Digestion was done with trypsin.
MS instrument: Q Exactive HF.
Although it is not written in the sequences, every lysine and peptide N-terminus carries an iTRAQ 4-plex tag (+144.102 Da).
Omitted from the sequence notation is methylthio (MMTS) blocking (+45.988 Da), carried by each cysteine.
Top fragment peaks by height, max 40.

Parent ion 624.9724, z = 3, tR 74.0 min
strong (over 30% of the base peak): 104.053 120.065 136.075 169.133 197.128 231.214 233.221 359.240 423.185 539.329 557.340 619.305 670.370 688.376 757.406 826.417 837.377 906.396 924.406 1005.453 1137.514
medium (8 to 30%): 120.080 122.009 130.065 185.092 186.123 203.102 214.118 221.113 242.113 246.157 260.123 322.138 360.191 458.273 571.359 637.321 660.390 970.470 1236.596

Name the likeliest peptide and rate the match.
TLPTMCSVNVPVYGTT
Probability correct: 99%

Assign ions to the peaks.
120.065 y1, 221.113 y2, 637.321 y6, 246.157 b1, 359.240 b2, 557.340 b4, 688.376 b5, 837.377 b6, 924.406 b7, 1137.514 b9, 1236.596 b10, 203.102 y2-H2O, 260.123 y3-H2O, 423.185 y4-H2O, 539.329 b4-H2O, 670.370 b5-H2O, 906.396 b7-H2O, 660.390 a5, 169.133 int VP-CO, 186.123 int VN-CO, 197.128 int VP, 214.118 int VN, 322.138 int YGT, 360.191 int PVY, 104.053 imm M, 136.075 imm Y

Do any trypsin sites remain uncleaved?
None present.

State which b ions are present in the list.
b1, b2, b4, b5, b6, b7, b9 and b10.